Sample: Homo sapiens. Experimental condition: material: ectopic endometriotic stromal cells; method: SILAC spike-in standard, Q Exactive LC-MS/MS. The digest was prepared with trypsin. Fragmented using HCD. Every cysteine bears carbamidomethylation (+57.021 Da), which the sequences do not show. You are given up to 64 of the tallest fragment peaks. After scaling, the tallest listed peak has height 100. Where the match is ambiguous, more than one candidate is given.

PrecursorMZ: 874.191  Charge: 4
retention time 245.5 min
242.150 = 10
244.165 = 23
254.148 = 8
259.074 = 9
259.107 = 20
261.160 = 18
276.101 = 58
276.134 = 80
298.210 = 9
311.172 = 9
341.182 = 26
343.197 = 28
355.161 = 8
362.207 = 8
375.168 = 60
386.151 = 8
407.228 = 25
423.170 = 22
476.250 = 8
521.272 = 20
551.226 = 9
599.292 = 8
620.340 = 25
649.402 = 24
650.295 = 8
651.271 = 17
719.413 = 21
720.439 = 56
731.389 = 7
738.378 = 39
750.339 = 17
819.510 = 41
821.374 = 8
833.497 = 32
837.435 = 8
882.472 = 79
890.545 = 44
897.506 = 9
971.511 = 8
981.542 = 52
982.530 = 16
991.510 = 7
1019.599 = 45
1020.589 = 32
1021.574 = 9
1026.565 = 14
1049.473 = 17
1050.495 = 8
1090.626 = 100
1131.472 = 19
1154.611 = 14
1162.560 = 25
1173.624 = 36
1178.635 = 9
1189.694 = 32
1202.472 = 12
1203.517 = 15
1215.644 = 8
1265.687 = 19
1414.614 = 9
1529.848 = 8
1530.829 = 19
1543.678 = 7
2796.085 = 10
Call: FQM(ox)QVLPQCGHAVHEDAPDKVAEAVATFLIR - highly likely, 90%
Modifications: oxidation on M3
Molecular formula: C154H241N43O46S2
Calculated monoisotopic mass: 3492.7282 Da
Backbone bonds with an ion: 13 of 30
Source protein: Protein phosphatase methylesterase 1 (PPME1, Q9Y570)
Protein's organism: Homo sapiens
Assigned peaks: 242.15 int(AVA) | 259.11 b2-NH3 | 276.13 b2 | 341.18 int(PDK) | 343.20 int(DKV) | 362.21 int(TFL) | 375.17 int(M(ox)QV) | 386.15 int(PQC) | 423.17 b3 | 551.23 b4 | 649.40 y5 | 650.30 b5 | 720.44 y6 | 819.51 y7 | 890.55 y8 | 991.51 y18 2+ | 1019.60 y9 | 1090.63 y10 | 1173.62 y22 2+ | 1189.69 y11